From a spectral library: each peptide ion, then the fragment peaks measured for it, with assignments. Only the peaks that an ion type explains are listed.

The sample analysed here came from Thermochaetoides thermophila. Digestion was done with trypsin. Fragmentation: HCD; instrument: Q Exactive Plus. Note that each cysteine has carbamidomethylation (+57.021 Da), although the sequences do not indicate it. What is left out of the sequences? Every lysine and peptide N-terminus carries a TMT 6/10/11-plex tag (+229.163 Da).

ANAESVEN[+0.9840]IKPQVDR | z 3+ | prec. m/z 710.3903
175.118 | 265 y1+
230.170 | 193 whole tag
273.211 | 35 a1+
301.206 | 42 b1+
415.248 | 28 b2+
471.348 | 42 internal IK
486.291 | 71 b3+
542.836 | 999 y7++
597.296 | 31 y5-NH3+
600.349 | 129 y8++
614.326 | 92 y5+
615.327 | 141 b4+
664.871 | 23 y9++
684.352 | 27 b5-H2O+
702.360 | 76 b5+
704.387 | 53 p-H2O+++
704.719 | 126 p-NH3+++
757.923 | 67 y11++
758.424 | 152 b10++
801.428 | 74 b6+
857.962 | 22 y13++
870.977 | 27 b12++
914.985 | 68 y14++
930.465 | 99 b7+
971.578 | 26 y6+
978.024 | 185 b14++
1045.496 | 527 b8+
1084.659 | 52 y7+
1158.579 | 29 b9+
1199.689 | 28 y8+
1328.734 | 29 y9+
How sure: secure

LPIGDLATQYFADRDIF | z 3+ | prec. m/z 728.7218
101.070 | 29 immonium Q
120.080 | 162 immonium F
136.075 | 154 immonium Y
166.086 | 127 y1+
230.113 | 85 internal TQ
230.170 | 93 whole tag
268.165 | 29 internal PIG
315.258 | 64 a1+
343.253 | 249 b1+
383.191 | 40 internal PIGD
550.298 | 69 y4+
553.389 | 102 b3+
610.412 | 51 b4+
665.322 | 62 y5+
725.438 | 999 b5+
736.360 | 197 y6+
838.522 | 273 b6+
881.563 | 25 a7+
883.428 | 339 y7+
909.559 | 219 b7+
944.990 | 24 b15-NH3++
953.497 | 333 b15++
992.595 | 55 b8-H2O+
1046.491 | 317 y8+
1138.669 | 59 b9+
1157.519 | 53 y9-NH3+
1174.547 | 73 y9+
1275.600 | 85 y10+
1346.634 | 26 y11+
How sure: secure